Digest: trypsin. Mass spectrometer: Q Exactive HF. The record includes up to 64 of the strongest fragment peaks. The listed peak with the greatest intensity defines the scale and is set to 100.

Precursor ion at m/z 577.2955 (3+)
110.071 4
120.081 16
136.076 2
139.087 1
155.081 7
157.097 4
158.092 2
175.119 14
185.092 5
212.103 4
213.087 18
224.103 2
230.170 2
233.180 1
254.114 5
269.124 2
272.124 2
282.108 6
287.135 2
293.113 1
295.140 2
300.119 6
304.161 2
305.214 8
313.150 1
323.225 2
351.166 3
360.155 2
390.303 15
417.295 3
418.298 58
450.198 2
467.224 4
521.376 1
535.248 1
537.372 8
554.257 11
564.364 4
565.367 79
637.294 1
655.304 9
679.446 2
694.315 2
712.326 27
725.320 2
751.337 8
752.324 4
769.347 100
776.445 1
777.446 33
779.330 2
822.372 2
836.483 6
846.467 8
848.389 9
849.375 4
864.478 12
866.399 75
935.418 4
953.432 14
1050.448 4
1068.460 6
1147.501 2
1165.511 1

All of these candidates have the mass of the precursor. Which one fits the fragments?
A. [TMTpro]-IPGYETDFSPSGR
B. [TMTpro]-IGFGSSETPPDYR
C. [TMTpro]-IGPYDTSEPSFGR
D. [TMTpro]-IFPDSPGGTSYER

The answer is D, [TMTpro]-IFPDSPGGTSYER. Ion types: b and y; matched: 4 for A, 2 for B, 2 for C and 15 for D.

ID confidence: 0.99
Annotated peaks: 120.081 -> immonium F | 136.076 -> immonium Y | 155.081 -> int. PG | 157.097 -> int. SP-CO | 158.092 -> y1-NH3 | 175.119 -> y1 | 185.092 -> int. SP | 212.103 -> int. PGG | 213.087 -> int. PD | 282.108 -> int. PDS-H2O | 287.135 -> y2-NH3 | 293.113 -> int. YE | 300.119 -> int. PDS | 304.161 -> y2 | 305.214 -> whole tag | 313.150 -> int. PGGT | 360.155 -> int. FPD | 390.303 -> a1 | 418.298 -> b1 | 450.198 -> y3-NH3 | 467.224 -> y3 | 537.372 -> a2 | 554.257 -> y4 | 565.367 -> b2 | 637.294 -> y5-H2O | 655.304 -> y5 | 694.315 -> y6-H2O | 712.326 -> y6 | 751.337 -> y7-H2O | 752.324 -> y7-NH3 | 769.347 -> y7 | 777.446 -> b4 | 836.483 -> a5 | 846.467 -> b5-H2O | 848.389 -> y8-H2O | 849.375 -> y8-NH3 | 864.478 -> b5 | 866.399 -> y8 | 935.418 -> y9-H2O | 953.432 -> y9 | 1050.448 -> y10-H2O | 1068.460 -> y10 | 1147.501 -> y11-H2O | 1165.511 -> y11